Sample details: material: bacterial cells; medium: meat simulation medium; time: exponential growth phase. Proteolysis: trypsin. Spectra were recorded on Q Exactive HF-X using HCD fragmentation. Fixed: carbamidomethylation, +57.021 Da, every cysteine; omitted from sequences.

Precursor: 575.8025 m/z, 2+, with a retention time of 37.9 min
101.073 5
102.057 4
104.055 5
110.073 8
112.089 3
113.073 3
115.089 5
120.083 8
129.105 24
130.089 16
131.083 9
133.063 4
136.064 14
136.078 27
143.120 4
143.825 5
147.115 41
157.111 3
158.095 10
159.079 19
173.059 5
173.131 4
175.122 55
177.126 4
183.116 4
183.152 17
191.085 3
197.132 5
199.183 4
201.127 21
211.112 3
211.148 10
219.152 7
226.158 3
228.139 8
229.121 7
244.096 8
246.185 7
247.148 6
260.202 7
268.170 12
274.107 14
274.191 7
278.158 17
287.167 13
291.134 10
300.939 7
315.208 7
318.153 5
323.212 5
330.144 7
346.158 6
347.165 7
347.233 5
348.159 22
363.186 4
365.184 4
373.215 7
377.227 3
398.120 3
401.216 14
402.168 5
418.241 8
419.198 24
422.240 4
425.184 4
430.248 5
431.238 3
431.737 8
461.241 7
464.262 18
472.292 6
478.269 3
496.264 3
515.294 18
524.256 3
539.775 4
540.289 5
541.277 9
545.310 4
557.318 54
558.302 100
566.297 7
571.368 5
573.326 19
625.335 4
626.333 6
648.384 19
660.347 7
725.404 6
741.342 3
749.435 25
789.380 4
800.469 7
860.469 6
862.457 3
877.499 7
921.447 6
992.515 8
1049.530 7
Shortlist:
#1 TGDQTAISVMK, probability 99%
PTMs: none
Theoretical neutral mass: 1149.5700 Da
Matched intensity: 25%
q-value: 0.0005
Protein: Aminotransferase (aspB, A0A1D2K806)
Position in protein: 285-295
Species: Brochothrix thermosphacta
Measured neutral mass: 1149.590 Da
Stretches of unproven order: T1-G2, A6-I7
Peak labels:
ion	m/z
Q immonium	101.073
M immonium	104.055
y1-H2O	129.105
y1-NH3	130.089
a2	131.083
y1	147.115
b2	159.079
b3	274.107
y2	278.158
SVM internal	318.153
TAIS internal	373.215
y3	377.227
b4	402.168
y8-H2O^2+	430.248
ISVM internal	431.238
y4	464.262
y6	648.384
y7	749.435
y8-NH3	860.469
y8	877.499
y9	992.515